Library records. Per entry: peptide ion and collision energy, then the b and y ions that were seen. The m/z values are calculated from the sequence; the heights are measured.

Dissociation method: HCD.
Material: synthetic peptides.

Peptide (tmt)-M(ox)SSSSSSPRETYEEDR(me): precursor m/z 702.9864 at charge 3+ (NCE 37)
189.135	100	y1
304.162	61	y2
377.206	3	b1
433.204	19	y3
551.270	3	b3
562.247	11	y4
576.779	3	b9++
604.781	12	y9++
638.302	6	b4
648.297	6	y10++
691.825	9	b11++
725.310	14	y5
735.329	9	y12++
778.845	7	y13++
812.366	5	b6
822.361	42	y14++
826.358	21	y6
837.878	6	b13++
865.877	40	y15++
899.398	7	b7
902.399	6	b14++
955.400	16	y7
959.912	11	b15++

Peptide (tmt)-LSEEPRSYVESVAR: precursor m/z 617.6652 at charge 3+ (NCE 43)
175.119	100	y1
246.156	11	y2
343.254	28	b1
345.224	5	y3
430.286	23	b2
432.257	32	y4
471.266	5	b6++
514.782	3	b7++
533.786	3	y9++
559.329	43	b3
561.299	17	y5
582.312	59	y10++
596.314	8	b8++
645.848	6	b9++
646.833	3	y11++
660.367	33	y6
688.371	35	b4
710.370	12	b10++
711.355	2	y12++
753.885	7	b11++
754.871	4	y13++
785.424	1	b5
803.420	2	b12++
823.431	9	y7
838.938	2	b13++
910.463	19	y8

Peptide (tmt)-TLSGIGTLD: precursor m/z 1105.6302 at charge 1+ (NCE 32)
247.129	3	y2
331.218	47	b1
444.302	56	b2
531.334	48	b3
588.355	100	b4
701.440	92	b5
758.461	61	b6
859.509	91	b7
972.593	43	b8

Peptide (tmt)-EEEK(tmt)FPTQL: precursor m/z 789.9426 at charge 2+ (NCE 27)
260.160	7	y2
359.213	17	b1
361.208	2	y3
458.261	32	y4
487.782	12	b4++
488.255	15	b2
561.316	51	b5++
605.329	8	y5
609.842	10	b6++
617.298	14	b3
660.366	41	b7++
724.395	100	b8++
962.587	9	y6
974.556	7	b4
1091.630	7	y7
1121.624	18	b5
1319.725	2	b7